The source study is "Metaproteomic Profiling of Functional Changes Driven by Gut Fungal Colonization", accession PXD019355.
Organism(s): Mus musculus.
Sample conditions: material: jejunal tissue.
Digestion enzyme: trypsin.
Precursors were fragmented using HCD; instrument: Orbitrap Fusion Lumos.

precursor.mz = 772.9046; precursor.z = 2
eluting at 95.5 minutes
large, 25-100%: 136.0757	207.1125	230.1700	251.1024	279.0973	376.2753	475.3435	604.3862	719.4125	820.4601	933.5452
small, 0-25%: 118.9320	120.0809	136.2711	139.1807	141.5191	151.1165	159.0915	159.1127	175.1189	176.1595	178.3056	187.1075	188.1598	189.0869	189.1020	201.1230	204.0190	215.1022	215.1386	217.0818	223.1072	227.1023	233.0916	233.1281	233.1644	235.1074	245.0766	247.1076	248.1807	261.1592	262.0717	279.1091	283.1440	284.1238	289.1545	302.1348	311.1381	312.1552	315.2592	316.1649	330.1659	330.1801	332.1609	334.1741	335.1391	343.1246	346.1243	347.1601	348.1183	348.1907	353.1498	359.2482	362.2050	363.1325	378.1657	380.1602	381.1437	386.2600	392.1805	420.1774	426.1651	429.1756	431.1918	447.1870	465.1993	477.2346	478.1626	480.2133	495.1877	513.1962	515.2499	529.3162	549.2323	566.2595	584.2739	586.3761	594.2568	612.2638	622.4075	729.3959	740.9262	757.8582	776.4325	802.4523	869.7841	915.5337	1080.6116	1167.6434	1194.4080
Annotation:
- F immonium, 120.08
- Y immonium, 136.08
- int. VS-CO, 159.11
- int. VS, 187.11
- int. TD-CO, 189.09
- int. SF-CO, 207.11
- int. DV, 215.10
- int. IT, 215.14
- int. TD, 217.08
- intact tag, 230.17
- int. FI-CO, 233.16
- int. SF, 235.11
- int. DE, 245.08
- a2, 251.10
- int. FI, 261.16
- b2, 279.10
- int. DVS-H2O, 284.12
- int. DVS, 302.13
- int. ITD-H2O, 312.16
- int. VSF-H2O, 316.16
- int. ITD, 330.17
- int. SFI-H2O, 330.18
- int. VSF, 334.17
- int. TDE, 346.12
- int. SFI, 348.19
- y1-NH3, 359.25
- int. FIT, 362.21
- y1, 376.28
- b3, 378.17
- b4-H2O, 447.19
- b4, 465.20
- y2, 475.34
- int. FITD, 477.23
- a5, 584.27
- y3-H2O, 586.38
- b5-H2O, 594.26
- y3, 604.39
- b5, 612.26
- y4, 719.41
- y5-H2O, 802.45
- y5, 820.46
- y6-H2O, 915.53
- y6, 933.55
- y7, 1080.61
- y8, 1167.64
Putative peptide: YDVSFITDEVK[TMT6plex] [99%]
PTMs: a TMT 6/10/11-plex tag on K11
Molecular formula: C68[13C]4H110N13[15N]O23
Mass error: -1.7 ppm
Explained intensity: 79%
Cleavages seen: 9 of 10
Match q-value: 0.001
Source protein: Microsomal triglyceride transfer protein large subunit (Mttp, O08601)